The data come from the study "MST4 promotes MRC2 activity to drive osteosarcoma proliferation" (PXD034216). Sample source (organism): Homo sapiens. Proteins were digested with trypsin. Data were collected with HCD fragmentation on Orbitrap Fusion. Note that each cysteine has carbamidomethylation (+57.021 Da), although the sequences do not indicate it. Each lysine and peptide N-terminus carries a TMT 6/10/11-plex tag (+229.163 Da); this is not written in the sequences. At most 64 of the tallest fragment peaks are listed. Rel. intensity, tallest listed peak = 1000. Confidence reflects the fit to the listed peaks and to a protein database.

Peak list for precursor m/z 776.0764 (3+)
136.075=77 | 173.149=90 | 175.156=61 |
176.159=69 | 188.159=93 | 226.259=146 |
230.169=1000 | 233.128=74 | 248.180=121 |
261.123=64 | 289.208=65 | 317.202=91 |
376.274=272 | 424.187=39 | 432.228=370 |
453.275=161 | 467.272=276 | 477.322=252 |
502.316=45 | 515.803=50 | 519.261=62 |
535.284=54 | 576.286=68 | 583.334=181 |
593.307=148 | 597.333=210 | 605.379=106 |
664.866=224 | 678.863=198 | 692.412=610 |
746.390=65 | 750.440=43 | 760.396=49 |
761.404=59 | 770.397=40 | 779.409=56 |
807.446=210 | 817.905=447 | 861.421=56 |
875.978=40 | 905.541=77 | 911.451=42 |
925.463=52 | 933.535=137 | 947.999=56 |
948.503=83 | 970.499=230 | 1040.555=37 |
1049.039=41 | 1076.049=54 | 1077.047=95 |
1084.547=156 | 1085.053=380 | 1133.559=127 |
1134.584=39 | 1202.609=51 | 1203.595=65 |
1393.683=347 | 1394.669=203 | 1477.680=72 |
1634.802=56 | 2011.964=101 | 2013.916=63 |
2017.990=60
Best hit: SDSGKPYYYN(deam)SQTK (99%)
Share of listed intensity explained: 66%
Backbone bonds with an ion: 13 of 13
Organism: Homo sapiens
Order not fixed by the main ion series: none
Peak labels: 376.274 y1, 477.322 y2, 605.379 y3, 692.412 y4, 807.446 y5, 970.499 y6, 1133.559 y7, 1393.683 y9, 875.978 y10 2+, 947.999 y12 2+, 317.202 b1, 432.228 b2, 519.261 b3, 576.286 b4, 933.535 b5, 467.272 b5 2+, 515.803 b6 2+, 597.333 b7 2+, 678.863 b8 2+, 760.396 b9 2+, 1634.802 b10, 817.905 b10 2+, 861.421 b11 2+, 925.463 b12 2+, 289.208 a1, 905.541 a5, 770.397 prec-NH3 3+, 233.128 int(PY-CO), 261.123 int(PY), 424.187 int(PYY), 502.316 int(SGK), 136.075 Imm-Y, 230.169 whole tag, 948.503 y12 2+ isotope